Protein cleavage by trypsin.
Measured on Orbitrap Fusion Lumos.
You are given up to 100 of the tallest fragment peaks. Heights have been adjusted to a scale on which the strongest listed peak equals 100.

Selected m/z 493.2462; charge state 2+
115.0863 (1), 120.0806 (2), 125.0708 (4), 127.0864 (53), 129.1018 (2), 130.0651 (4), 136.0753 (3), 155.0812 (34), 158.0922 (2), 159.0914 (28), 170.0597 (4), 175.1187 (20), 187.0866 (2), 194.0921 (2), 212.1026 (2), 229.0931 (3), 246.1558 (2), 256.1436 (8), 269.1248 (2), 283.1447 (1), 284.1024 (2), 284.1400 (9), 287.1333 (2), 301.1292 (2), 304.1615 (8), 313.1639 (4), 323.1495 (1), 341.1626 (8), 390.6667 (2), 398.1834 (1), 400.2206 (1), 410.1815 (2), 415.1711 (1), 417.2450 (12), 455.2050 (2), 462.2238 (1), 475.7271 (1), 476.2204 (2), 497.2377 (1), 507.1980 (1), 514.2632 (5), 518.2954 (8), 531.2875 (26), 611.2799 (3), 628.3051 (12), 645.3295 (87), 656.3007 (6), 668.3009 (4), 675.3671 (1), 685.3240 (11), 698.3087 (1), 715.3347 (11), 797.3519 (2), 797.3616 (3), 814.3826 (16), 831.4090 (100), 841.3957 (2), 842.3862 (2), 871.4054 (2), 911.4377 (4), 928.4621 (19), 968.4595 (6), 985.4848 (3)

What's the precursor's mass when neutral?
Result 984.478 Da; calc: (m/z − 1.00728) × 2.

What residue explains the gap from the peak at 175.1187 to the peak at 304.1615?
A difference of 129.0428 is observed; it matches glutamate (E), residue mass 129.0426.

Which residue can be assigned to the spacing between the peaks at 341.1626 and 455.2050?
A residue mass of 114.0429, that of asparagine (N), matches the observed gap of 114.0424.

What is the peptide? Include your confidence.
GPWNNLER
P(correct): 99%

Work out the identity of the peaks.
831.4090 = y_6, 645.3295 = y_5, 127.0864 = a_2, 155.0812 = b_2, 159.0914 = immonium W, 531.2875 = y_4, 175.1187 = y_1, 928.4621 = y_7, 814.3826 = y_6-NH3, 417.2450 = y_3, 628.3051 = y_5-NH3, 284.1400 = int PW, 256.1436 = int PW-CO, 341.1626 = b_3, 304.1615 = y_2, 514.2632 = y_4-NH3, 911.4377 = y_7-NH3, 313.1639 = a_3, 985.4848 = parent, 229.0931 = int NN, 287.1333 = y_2-NH3, 455.2050 = b_4, 301.1292 = int WN, 158.0922 = y_1-NH3, 323.1495 = b_3-H2O, 400.2206 = y_3-NH3, 398.1834 = int PWN, 415.1711 = int WNN

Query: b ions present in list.
b2, b3 and b4.

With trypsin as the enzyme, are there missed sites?
No missed cleavages.

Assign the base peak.
m/z 831.4090 is y_6: the last 6 residues (WNNLER), charge 1+.

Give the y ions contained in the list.
y1, y2, y3, y4, y5, y6 and y7.